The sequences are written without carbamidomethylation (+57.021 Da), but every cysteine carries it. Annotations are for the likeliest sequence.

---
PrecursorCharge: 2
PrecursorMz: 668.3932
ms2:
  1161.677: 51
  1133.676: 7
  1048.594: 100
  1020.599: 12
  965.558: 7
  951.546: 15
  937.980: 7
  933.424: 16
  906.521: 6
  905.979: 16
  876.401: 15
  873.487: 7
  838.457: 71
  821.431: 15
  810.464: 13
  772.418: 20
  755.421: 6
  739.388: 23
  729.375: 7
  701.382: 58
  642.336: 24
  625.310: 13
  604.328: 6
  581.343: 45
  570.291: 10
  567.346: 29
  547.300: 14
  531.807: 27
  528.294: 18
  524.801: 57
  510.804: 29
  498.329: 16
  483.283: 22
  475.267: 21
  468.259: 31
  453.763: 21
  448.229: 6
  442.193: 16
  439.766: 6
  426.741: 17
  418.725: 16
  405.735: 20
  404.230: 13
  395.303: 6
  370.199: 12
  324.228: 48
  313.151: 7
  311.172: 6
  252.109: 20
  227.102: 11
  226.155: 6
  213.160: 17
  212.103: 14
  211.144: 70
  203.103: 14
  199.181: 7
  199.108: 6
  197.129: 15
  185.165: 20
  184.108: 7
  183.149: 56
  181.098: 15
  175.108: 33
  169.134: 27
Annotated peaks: y2 175.108, int(NPV) 311.172, int(PLI) 324.228, b6++ 370.199, int(VHNP) 448.229, b8++ 468.259, y5 498.329, b9++ 524.801, b4 528.294, b10++ 581.343, b5-NH3 625.310, b5 642.336, b6 739.388, a7 810.464, b7-NH3 821.431, b7 838.457, a9 1020.599, b9 1048.594, a10 1133.676, b10 1161.677
Best match: YKVHNPVPLIVG
Confidence in the match: secure
Modifications: none
Monoisotopic mass: 1334.7711 Da
Mass error: +0.6 ppm
Explained intensity: 44%
Bonds covered: 7 of 11
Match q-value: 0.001
Protein match: Integrin alpha-X (Itgax, Q9QXH4)
Residues: 1109-1120
Species: Mus musculus
Neutral mass: 1334.772 Da
Residues the ladder does not order: Y1-H4, V11-G12

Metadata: The spectra come from peptides that were not subjected to protease digestion. Recorded on Q Exactive.